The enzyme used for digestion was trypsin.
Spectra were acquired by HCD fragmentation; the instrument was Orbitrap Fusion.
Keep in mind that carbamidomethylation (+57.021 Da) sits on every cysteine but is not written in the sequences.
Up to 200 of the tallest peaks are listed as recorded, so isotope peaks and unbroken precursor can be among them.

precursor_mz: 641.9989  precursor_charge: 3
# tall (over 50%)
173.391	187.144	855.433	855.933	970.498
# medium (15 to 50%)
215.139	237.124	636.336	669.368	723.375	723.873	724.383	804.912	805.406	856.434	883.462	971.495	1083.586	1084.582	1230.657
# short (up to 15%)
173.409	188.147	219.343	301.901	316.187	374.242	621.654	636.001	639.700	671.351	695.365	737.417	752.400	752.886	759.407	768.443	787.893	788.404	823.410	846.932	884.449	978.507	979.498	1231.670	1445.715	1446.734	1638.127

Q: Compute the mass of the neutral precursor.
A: The calculation (m/z − 1.00728) × 3 returns 1922.975 Da.

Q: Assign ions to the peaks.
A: 374.242 y3, 669.368 y6, 768.443 y7, 883.462 y8, 970.498 y9, 1083.586 y10, 1230.657 y11, 723.375 y13++, 804.912 y14++, 855.433 y15++, 215.139 b2, 316.187 b3, 671.351 y12-NH3++, 846.932 y15-NH3++, 823.410 b7-H2O, 187.144 a2, 636.001 prec-H2O+++, 636.336 prec-NH3+++, 188.147 a2 iso1, 723.873 y13++ iso1, 855.933 y15++ iso1, 856.434 y15++ iso2, 971.495 y9 iso1, 1084.582 y10 iso1, 1231.670 y11 iso1

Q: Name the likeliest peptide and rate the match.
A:
- TLTYSQFLSDVSAHNIK (firm)

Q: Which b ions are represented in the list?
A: b2 and b3.

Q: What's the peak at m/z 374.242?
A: The signal at m/z 374.242 corresponds to y3, namely the last 3 residues (NIK), charge 1+.